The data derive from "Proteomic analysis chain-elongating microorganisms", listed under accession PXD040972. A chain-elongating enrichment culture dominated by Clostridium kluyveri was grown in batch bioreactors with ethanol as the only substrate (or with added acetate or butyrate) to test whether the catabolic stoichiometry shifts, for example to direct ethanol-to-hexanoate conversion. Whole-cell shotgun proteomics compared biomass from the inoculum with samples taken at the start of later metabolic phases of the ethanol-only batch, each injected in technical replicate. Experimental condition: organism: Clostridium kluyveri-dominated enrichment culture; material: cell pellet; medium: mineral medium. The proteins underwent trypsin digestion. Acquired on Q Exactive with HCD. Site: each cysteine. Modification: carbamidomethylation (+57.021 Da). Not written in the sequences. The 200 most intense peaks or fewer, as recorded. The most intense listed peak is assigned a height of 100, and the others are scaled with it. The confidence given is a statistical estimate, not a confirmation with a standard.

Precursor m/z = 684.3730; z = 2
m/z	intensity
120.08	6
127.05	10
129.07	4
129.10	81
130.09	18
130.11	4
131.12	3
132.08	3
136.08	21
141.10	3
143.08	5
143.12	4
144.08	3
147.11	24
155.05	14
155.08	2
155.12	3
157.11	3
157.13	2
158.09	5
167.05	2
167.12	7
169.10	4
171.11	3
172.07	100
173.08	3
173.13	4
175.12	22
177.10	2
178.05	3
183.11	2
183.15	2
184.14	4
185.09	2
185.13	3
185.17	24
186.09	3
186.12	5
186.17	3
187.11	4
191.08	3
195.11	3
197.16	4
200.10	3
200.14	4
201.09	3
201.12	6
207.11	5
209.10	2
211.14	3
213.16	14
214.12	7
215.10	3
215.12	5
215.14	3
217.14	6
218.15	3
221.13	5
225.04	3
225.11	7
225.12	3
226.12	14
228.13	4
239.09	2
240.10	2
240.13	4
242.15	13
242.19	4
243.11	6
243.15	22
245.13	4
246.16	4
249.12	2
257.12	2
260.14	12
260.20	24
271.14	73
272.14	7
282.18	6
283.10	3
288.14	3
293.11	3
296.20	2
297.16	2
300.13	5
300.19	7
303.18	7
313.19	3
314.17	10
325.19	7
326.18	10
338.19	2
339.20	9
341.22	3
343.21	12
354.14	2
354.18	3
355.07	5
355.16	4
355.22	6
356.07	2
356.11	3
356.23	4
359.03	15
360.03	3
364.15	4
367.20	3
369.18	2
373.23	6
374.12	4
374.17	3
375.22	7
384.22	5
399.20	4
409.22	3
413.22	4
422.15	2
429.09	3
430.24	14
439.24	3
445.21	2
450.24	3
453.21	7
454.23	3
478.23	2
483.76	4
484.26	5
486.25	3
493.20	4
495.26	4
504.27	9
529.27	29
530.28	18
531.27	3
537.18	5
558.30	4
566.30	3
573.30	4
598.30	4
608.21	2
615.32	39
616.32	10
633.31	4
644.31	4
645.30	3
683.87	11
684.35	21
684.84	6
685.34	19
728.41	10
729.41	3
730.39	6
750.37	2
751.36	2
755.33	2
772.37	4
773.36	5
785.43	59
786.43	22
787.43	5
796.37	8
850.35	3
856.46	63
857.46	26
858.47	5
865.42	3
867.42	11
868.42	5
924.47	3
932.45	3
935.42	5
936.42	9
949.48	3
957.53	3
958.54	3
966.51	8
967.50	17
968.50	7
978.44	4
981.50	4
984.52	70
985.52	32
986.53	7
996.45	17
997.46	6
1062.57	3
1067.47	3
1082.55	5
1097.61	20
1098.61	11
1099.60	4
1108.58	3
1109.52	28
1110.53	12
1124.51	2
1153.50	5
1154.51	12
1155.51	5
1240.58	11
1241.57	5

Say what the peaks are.
y1 = 175.12, y2 = 246.16, y3 = 343.21, y4 = 430.24, y5 = 558.30, y6 = 615.32, y7 = 728.41, y8 = 785.43, y9 = 856.46, y10 = 984.52, y11 = 1097.61, b2 = 172.07, b3 = 271.14, b4 = 384.22, y1-H2O = 157.11, y1-NH3 = 158.09, y3-NH3 = 326.18, y4-NH3 = 413.22, y6-NH3 = 598.30, y10-H2O = 966.51, y10-NH3 = 967.50, y10-H2O^2 = 483.76, b2-NH3 = 155.05, b4-NH3 = 367.20, b5-NH3 = 495.26, b6-NH3 = 566.30, a2 = 144.08, a3 = 243.15, int AG = 129.07, int PA-CO = 141.10, int GL-CO = 143.12, int PA = 169.10, int GL = 171.11, int SP = 185.09, int VI-CO = 185.17, int GQ = 186.09, int NV-CO = 186.12, int QA = 200.10, int VI = 213.16, int NV = 214.12, int GLG = 228.13, int IQ = 242.15, int QAG = 257.12, int IQA = 313.19, int VIQ = 341.22, b2 isotope = 173.08, int VI-CO isotope = 186.17, b3 isotope = 272.14, y10-H2O^2 isotope = 484.26, y6 isotope = 616.32, y7 isotope = 729.41, y8 isotope = 786.43, y8 2nd isotope = 787.43, y9 isotope = 857.46, y9 2nd isotope = 858.47, y10-NH3 isotope = 968.50, y10 isotope = 985.52, y10 2nd isotope = 986.53, y11 isotope = 1098.61

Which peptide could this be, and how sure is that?
GNVIQAGLGQSPAR
Probability: 99%

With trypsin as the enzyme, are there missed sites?
No, none.